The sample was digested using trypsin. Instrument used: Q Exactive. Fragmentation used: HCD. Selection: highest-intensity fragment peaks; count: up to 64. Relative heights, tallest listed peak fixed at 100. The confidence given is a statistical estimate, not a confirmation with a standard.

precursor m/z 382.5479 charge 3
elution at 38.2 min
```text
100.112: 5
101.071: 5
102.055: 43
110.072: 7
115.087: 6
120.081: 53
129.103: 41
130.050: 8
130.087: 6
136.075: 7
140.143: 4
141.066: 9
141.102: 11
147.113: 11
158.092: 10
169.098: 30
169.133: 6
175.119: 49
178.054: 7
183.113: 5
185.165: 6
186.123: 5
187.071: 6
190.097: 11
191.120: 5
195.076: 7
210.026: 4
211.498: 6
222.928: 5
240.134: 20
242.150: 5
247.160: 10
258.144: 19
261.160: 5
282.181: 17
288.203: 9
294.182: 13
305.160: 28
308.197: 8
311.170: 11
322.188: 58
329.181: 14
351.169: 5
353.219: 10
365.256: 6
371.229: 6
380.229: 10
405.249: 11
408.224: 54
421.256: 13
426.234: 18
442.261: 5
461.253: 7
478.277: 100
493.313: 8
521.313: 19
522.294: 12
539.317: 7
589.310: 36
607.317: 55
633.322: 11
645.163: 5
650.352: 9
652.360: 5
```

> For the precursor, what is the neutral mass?
1144.622 Da. Working: subtract the proton mass 1.00728 from the m/z, then multiply by 3.

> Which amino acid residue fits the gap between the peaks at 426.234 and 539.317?
A residue mass of 113.084, that of leucine or isoleucine (L/I), matches the observed gap of 113.083.

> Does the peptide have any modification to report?
No, none to report.

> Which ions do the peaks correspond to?
y_1 = 175.119 | y_2 = 322.188 | y_3 = 421.256 | y_4 = 478.277 | y_5 = 607.317 | b_2 = 258.144 | b_4 = 426.234 | b_5 = 539.317 | y_1-NH3 = 158.092 | y_2-NH3 = 305.160 | y_4-NH3 = 461.253 | y_5-H2O = 589.310 | b_2-H2O = 240.134 | b_3-H2O^2 = 169.098 | b_4-H2O = 408.224 | b_5-H2O = 521.313 | b_5-NH3 = 522.294 | b_5-H2O^2 = 261.160 | b_6-H2O = 650.352 | a_1 = 102.055 | int. EG = 187.071 | int. PAI = 282.181 | immonium F = 120.081

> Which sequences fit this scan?
EKPAIEGVFR [confident]

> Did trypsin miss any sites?
Count: 0.

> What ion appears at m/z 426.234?
Peak at m/z 426.234, assigned b_4: the first 4 residues (EKPA), charge 1+.